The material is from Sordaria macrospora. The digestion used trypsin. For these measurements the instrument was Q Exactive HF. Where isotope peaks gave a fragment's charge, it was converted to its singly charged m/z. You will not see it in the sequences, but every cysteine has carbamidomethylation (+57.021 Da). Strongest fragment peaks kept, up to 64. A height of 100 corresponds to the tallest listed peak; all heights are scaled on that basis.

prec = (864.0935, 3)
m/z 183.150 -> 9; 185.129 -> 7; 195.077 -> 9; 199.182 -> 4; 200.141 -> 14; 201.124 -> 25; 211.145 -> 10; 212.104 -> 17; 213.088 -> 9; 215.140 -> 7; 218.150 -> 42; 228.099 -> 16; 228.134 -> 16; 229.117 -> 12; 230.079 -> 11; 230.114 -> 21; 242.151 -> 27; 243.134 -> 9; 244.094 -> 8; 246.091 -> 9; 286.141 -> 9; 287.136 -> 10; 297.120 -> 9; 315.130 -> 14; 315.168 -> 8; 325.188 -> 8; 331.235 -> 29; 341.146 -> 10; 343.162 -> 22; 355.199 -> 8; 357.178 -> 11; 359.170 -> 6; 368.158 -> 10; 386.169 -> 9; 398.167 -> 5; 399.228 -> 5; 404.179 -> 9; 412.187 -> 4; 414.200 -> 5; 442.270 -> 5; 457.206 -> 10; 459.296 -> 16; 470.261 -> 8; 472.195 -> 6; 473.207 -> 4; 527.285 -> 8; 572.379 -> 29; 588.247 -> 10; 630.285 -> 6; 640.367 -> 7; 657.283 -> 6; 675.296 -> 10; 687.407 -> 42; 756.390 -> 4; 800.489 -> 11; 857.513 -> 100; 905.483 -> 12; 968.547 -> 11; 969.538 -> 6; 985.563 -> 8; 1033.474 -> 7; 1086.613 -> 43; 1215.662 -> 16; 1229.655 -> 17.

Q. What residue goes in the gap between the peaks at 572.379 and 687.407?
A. Subtraction gives 115.028, which matches the residue mass of aspartate (D) (115.027).

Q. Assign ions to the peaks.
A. 218.150 y2 +AK, 331.235 y3 +I, 459.296 y4 +Q, 572.379 y5 +L, 687.407 y6 +D, 800.489 y7 +I, 857.513 y8 +G, 985.563 y9 +Q, 1086.613 y10 +T, 1215.662 y11 +E, 404.179 b5, 675.296 b8 +N[+0.9840]GV, 1033.474 b11 +MNI, 200.141 y2-H2O, 201.124 y2-NH3, 442.270 y4-NH3, 968.547 y9-NH3, 228.099 b3-H2O, 315.130 b4-H2O, 386.169 b5-H2O, 657.283 b8-H2O, 185.129 IA internal, 212.104 TQ-H2O internal, 215.140 LE-CO internal, 228.134 NI internal, 229.117 DL internal, 230.079 ND internal, 230.114 TQ internal, 242.151 LQ internal, 243.134 LE internal, 244.094 AN[+0.9840]G internal, 246.091 MN internal, 286.141 GID internal, 287.136 TQG internal, 343.162 IND internal, 357.178 DLQ internal, 399.228 GIDL internal, 414.200 QGID internal, 457.206 NIND internal, 470.261 IDLQ internal

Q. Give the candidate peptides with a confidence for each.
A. ASSSAN[+0.9840]GVMNINDLETQGIDLQIAK
Match probability: 0.95

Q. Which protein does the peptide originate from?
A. Uncharacterized protein (SMACR_00711, A0A8S8ZSX0), residues 33 to 57.

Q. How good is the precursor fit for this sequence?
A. The m/z calculates to 864.0937, so the error is -0.2 ppm.